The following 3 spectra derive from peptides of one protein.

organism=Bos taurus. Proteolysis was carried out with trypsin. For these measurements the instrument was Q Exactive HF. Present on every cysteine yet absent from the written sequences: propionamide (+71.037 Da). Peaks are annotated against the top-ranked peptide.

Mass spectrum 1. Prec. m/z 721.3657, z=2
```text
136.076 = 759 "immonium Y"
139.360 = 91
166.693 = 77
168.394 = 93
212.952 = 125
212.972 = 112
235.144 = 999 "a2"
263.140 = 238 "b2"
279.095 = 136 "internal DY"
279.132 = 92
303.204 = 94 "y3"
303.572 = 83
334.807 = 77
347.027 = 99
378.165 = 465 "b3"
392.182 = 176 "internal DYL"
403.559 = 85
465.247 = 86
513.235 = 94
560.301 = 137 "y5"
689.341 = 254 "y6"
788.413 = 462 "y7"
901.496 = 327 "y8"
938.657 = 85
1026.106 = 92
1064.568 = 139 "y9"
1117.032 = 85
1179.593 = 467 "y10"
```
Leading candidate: YVDYLVEEQGVK
Est. probability: 99%

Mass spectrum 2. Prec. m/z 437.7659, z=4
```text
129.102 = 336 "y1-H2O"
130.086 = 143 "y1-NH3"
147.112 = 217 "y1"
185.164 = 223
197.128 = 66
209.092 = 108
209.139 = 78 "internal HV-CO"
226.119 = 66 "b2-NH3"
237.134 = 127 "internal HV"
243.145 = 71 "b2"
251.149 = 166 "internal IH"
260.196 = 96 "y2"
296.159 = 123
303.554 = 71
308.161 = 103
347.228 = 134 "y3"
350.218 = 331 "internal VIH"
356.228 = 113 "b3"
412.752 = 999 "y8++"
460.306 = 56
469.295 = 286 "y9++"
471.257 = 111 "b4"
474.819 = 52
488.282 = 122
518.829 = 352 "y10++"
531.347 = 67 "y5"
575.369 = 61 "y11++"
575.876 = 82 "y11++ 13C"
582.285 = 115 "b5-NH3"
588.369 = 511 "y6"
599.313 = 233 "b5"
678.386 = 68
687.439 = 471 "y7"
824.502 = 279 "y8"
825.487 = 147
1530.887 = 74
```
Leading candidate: NKLDQIVIHVGALSLK
Est. probability: 99%

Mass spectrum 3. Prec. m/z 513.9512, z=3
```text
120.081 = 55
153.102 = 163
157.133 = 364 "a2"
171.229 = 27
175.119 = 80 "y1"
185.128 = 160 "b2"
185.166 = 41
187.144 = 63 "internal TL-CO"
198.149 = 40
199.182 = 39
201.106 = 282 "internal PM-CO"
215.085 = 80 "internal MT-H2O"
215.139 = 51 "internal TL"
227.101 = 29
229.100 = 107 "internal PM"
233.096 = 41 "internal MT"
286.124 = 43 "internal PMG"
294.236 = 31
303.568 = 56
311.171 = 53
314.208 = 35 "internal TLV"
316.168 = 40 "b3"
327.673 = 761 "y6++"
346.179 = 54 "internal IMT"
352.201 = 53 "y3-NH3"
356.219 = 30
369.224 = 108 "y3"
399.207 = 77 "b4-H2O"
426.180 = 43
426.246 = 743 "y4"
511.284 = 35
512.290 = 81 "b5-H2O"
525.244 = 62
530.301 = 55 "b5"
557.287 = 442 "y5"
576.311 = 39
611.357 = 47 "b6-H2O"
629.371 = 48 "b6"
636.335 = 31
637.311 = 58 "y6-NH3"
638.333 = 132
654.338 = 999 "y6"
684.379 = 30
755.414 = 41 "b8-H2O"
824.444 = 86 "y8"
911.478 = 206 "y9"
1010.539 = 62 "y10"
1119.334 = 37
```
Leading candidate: AIMTLVSGIPMGPPR
Est. probability: 99%

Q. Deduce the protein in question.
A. N-acetylneuraminate lyase (NPL, Q29RY9).

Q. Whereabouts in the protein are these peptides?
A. YVDYLVEEQGVK (33-44), NKLDQIVIHVGALSLK (76-91), AIMTLVSGIPMGPPR (268-282).

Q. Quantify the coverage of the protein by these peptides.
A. 43 of its 320 residues (13%).